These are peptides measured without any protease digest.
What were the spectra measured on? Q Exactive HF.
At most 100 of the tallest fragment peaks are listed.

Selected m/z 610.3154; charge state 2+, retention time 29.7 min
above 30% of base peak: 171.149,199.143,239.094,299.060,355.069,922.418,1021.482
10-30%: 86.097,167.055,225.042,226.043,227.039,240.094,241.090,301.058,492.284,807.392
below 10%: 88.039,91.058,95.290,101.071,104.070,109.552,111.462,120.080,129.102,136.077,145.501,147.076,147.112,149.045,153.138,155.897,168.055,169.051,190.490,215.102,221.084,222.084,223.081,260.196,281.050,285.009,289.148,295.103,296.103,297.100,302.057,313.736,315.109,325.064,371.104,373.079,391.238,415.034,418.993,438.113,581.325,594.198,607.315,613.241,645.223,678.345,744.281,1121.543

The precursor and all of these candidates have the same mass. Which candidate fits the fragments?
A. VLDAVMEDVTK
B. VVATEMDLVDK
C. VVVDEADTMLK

C
Matched b and y fragment ions: 1 for A, 3 for B and 10 for C.

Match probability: 99%
Peak labels:
imm L/I	86.097
imm D	88.039
y1-H2O	129.102
y1	147.112
a2	171.149
b2	199.143
y2	260.196
y3	391.238
y4	492.284
y5	607.315
y6	678.345
y7	807.392
y8	922.418
y9	1021.482